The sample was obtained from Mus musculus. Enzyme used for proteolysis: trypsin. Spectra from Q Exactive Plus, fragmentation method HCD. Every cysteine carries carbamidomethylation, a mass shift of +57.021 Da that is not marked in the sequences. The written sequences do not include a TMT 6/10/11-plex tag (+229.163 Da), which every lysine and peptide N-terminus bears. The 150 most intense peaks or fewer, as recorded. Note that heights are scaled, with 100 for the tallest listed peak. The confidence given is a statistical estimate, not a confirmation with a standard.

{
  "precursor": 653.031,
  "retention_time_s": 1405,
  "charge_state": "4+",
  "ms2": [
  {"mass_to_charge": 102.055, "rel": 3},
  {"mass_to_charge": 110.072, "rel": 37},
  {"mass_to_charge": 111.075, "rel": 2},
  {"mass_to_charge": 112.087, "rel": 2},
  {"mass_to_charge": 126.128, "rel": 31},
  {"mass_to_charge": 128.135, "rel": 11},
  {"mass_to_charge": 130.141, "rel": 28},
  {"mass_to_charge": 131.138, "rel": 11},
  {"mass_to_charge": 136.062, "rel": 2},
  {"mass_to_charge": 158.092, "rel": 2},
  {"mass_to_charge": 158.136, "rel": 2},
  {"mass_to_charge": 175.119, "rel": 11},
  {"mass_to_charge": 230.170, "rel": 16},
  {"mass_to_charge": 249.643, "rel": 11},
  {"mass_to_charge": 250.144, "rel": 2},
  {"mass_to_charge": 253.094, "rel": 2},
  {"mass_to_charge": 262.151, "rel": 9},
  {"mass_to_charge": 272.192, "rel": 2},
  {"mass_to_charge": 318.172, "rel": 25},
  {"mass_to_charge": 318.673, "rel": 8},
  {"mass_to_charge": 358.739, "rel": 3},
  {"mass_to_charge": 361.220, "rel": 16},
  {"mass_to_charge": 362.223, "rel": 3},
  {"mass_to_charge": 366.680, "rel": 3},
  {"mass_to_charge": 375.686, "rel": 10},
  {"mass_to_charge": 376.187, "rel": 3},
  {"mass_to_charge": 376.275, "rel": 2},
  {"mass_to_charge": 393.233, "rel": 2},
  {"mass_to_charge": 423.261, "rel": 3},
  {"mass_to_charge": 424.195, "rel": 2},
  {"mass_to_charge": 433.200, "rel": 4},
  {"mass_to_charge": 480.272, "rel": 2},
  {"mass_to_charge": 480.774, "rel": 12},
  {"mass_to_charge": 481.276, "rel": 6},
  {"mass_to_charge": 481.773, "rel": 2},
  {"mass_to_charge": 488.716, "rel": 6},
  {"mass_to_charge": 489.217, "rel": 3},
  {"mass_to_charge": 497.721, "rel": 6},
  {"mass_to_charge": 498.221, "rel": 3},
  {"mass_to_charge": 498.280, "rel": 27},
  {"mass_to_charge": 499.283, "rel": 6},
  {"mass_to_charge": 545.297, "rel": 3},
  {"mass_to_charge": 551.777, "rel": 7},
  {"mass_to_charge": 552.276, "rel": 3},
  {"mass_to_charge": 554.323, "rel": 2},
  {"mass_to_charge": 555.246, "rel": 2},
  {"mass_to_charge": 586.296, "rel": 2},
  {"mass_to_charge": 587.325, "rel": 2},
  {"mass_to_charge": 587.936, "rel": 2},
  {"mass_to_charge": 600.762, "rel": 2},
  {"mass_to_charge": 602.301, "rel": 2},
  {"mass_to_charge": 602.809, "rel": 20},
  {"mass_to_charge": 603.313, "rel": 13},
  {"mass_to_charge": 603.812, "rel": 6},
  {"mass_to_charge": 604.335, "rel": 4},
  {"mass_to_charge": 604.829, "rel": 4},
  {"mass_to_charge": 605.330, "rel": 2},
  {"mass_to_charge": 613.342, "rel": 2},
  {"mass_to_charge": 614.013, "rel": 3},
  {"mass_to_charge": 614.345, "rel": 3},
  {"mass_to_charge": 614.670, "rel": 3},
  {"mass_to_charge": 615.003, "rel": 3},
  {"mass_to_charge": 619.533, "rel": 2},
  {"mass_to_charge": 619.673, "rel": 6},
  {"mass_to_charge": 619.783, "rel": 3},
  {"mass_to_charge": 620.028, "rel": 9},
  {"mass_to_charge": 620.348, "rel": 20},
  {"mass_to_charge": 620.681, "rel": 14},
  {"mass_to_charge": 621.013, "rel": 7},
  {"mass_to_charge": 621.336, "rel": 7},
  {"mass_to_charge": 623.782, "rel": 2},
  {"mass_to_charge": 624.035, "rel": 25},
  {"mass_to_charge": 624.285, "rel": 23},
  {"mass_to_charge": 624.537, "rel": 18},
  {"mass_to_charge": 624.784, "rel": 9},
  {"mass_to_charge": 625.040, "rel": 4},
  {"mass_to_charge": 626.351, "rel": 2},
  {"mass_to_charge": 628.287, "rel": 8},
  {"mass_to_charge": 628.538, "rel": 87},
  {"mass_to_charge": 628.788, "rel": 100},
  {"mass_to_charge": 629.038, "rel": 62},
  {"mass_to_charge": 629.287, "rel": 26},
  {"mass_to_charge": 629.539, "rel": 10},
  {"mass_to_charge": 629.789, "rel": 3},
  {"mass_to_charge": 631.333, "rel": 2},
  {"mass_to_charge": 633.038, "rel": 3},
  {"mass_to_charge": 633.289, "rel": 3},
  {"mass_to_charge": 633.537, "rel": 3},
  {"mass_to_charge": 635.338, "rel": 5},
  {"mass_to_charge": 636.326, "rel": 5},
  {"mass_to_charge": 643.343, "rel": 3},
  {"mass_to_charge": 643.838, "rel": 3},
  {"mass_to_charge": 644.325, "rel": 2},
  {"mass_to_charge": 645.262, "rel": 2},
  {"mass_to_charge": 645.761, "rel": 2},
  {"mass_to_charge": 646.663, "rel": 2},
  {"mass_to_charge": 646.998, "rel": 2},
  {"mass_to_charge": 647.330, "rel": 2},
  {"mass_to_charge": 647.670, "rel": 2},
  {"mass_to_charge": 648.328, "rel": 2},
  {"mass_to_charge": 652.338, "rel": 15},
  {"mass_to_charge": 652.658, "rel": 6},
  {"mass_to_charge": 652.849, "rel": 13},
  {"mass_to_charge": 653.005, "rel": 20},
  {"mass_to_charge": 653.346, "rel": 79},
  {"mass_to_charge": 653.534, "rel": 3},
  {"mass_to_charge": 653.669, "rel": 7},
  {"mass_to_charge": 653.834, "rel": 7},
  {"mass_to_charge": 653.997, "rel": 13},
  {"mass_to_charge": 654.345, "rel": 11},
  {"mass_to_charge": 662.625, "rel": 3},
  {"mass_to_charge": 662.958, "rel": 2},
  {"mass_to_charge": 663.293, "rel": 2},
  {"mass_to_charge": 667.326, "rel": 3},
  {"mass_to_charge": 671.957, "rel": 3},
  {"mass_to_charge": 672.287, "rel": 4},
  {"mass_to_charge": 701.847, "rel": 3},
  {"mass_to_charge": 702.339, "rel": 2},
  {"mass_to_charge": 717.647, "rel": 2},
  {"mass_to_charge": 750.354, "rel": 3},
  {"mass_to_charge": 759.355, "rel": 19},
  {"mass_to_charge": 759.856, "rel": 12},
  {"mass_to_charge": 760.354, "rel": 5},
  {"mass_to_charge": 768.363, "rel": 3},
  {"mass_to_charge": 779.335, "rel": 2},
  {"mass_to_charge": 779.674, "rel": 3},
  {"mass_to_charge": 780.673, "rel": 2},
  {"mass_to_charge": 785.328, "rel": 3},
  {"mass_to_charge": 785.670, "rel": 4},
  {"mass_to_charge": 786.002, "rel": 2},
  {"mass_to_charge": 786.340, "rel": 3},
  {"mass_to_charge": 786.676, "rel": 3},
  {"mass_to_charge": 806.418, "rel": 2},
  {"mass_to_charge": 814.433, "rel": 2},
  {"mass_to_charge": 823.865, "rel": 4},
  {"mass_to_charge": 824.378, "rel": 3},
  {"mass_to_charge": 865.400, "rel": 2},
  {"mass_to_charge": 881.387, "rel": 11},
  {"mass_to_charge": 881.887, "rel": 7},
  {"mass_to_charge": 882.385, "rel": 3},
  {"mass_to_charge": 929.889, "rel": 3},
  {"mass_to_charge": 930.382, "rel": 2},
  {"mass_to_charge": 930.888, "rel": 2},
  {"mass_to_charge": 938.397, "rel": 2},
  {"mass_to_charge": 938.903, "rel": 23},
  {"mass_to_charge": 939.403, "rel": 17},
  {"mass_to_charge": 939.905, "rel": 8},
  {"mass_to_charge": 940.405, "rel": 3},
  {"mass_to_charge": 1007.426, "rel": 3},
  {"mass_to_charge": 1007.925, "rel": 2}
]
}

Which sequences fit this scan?
- KEEDEDES[Phospho]DEDDHHVSR	99%

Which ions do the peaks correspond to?
y1+	175.119
y2+	262.151
y3+	361.220
y4+	498.280
y4++	249.643
y5+	635.338
y5++	318.172
y6++	375.686
y7+	865.400
y7++	433.200
y8++	497.721
b2++	358.739
b3++	423.261
b4++	480.774
b5++	545.297
b6++	602.809
b7++	667.326
y1-NH3+	158.092
y4-H2O+	480.272
y6-H2O++	366.680
y7-H2O++	424.195
y8-H2O++	488.716
b8-H3PO4++	701.847
b9-H3PO4++	759.355
b11-H3PO4++	881.387
b12-H3PO4++	938.903
b13-H3PO4++	1007.426
precursor-H3PO4++++	628.538
DH internal	253.094
DHHV internal	489.217
Imm-E	102.055
Imm-H	110.072
Imm-R-NH3	112.087
intact tag	230.170
tag reporter	126.128
tag reporter	128.135
tag reporter	130.141
tag reporter	131.138
Imm-H M+1	111.075
y4++ M+1	250.144
y5++ M+1	318.673
y3+ M+1	362.223
y6++ M+1	376.187
b4++ M+1	481.276
b4++ M+2	481.773
y8++ M+1	498.221
y4+ M+1	499.283
b6++ M+1	603.313
b6++ M+2	603.812
precursor-H3PO4++++ M+1	628.788
precursor-H3PO4++++ M+2	629.038
precursor-H3PO4++++ M+3	629.287
b9-H3PO4++ M+1	759.856
b9-H3PO4++ M+2	760.354
b11-H3PO4++ M+1	881.887
b11-H3PO4++ M+2	882.385
b12-H3PO4++ M+1	939.403
b12-H3PO4++ M+2	939.905
b12-H3PO4++ M+3	940.405
b13-H3PO4++ M+1	1007.925

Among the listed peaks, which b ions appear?
b2, b3, b4, b5, b6 and b7.

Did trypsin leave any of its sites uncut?
Yes; the enzyme missed 1, after K1.

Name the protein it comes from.
Histidine-rich calcium-binding protein (Hrc, Q9WVE4), residues 317 to 333.